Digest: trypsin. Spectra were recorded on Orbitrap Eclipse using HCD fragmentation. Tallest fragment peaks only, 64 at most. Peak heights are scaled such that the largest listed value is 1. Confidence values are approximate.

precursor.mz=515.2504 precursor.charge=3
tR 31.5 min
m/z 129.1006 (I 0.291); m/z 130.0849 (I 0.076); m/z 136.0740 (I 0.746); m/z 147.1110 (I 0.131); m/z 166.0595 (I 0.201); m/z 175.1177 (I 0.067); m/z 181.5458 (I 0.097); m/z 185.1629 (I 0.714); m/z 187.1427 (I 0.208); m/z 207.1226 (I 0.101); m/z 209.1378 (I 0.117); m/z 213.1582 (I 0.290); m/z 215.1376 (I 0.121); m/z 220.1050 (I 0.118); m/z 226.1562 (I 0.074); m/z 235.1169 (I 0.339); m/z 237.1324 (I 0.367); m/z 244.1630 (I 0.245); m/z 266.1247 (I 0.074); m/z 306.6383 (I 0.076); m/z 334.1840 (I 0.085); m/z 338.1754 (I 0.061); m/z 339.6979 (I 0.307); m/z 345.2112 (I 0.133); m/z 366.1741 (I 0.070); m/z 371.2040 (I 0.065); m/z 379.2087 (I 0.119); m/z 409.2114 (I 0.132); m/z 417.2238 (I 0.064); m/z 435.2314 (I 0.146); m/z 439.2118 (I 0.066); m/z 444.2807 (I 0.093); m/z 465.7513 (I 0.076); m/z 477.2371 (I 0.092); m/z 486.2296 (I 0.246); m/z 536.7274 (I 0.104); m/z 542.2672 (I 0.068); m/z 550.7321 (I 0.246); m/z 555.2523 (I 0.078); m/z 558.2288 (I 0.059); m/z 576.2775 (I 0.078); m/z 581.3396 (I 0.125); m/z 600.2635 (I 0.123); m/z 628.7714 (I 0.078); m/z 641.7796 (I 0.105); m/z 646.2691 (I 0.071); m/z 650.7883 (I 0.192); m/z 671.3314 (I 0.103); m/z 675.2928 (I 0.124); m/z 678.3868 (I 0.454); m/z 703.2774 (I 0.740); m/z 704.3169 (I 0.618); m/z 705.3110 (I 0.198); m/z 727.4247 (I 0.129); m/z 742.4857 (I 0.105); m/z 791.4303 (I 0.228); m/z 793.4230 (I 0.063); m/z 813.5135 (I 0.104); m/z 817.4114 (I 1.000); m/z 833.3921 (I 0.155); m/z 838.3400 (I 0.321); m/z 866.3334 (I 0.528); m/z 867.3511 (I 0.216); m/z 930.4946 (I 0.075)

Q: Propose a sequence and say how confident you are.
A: DRVDC[Carbamidomethyl]GYPHVTPK
Estimated confidence: 99%

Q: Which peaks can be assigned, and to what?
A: 129.1006 [y1-H2O], 130.0849 [y1-NH3], 136.0740 [Y immonium], 147.1110 [y1], 244.1630 [y2], 334.1840 [internal PHV], 339.6979 [y6++], 345.2112 [y3], 371.2040 [b3], 435.2314 [internal PHVT], 444.2807 [y4], 486.2296 [b4], 550.7321 [b9++], 581.3396 [y5], 600.2635 [b10++], 641.7796 [b11-H2O++], 646.2691 [b5], 650.7883 [b11++], 678.3868 [y6], 703.2774 [b6], 866.3334 [b7]

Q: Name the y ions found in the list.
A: y1, y2, y3, y4, y5 and y6.

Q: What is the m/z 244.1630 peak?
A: Identity of m/z 244.1630: y2 - the last 2 residues (PK), charge 1+.

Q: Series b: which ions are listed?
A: b3, b4, b5, b6, b7, b9, b10 and b11.